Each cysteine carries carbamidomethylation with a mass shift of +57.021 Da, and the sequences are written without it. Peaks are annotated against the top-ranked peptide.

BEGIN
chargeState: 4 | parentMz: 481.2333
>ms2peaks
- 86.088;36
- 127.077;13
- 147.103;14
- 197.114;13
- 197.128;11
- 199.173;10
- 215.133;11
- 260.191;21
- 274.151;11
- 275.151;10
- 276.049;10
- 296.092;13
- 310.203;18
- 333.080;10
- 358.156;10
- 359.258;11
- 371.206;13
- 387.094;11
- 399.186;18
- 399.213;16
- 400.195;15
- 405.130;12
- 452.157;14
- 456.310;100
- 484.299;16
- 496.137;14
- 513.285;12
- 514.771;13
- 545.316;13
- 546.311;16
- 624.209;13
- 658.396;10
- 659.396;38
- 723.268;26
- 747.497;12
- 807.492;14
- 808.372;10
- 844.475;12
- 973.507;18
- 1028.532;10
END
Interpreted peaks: 260.191 = y2; 333.080 = b3; 358.156 = int(IED); 359.258 = y3; 452.157 = int(CYQ); 456.310 = y4; 496.137 = b4; 624.209 = b5; 723.268 = b6; 844.475 = y7; 973.507 = y8
Leading candidate: GDCYQVLIEDCIPVLK [fairly confident]
Modifications: only the fixed ones; Elemental formula: C84H136N20O27S2; Calculated mass: 1920.9325 Da; Matched intensity: 37%; Organism: Homo sapiens; Measured neutral mass: 1920.904 Da; Residues whose order the peaks leave open: G1-C3, D10-I12, L15-K16

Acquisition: The sample was prepared from Homo sapiens. Sample details: strain: induced pluripotent stem cell line 606A1, passage 46; material: cell lysate. Digestion was done with trypsin. Measured on TripleTOF 5600.